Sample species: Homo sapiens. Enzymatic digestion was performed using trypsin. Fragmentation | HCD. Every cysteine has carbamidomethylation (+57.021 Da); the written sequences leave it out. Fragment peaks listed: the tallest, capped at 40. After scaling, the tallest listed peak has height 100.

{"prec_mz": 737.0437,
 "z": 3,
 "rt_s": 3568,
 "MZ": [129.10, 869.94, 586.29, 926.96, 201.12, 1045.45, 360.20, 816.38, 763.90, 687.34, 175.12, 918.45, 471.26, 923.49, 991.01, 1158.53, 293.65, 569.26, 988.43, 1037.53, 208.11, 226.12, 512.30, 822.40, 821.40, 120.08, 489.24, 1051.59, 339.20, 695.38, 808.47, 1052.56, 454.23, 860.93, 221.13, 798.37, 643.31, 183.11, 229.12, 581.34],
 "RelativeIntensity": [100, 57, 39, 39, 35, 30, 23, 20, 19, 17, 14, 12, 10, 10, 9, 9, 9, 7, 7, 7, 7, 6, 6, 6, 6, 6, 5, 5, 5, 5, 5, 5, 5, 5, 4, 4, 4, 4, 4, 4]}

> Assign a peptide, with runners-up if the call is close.
DLKNPDRVLIGGDETPEGQR - 0.99

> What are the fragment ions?
* 175.12 = y1+
* 360.20 = y3+
* 489.24 = y4+
* 586.29 = y5+
* 293.65 = y5++
* 687.34 = y6+
* 816.38 = y7+
* 988.43 = y9+
* 1045.45 = y10+
* 1158.53 = y11+
* 763.90 = y14++
* 821.40 = y15++
* 869.94 = y16++
* 926.96 = y17++
* 991.01 = y18++
* 229.12 = b2+
* 471.26 = b4+
* 1051.59 = b9+
* 569.26 = y5-NH3+
* 798.37 = y7-H2O+
* 918.45 = y17-NH3++
* 339.20 = b3-H2O+
* 454.23 = b4-NH3+
* 201.12 = a2+
* 581.34 = internal PDRVL

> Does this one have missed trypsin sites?
2, after K3 and R7.

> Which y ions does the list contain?
y1, y3, y4, y5, y6, y7, y9, y10, y11, y14, y15, y16, y17 and y18.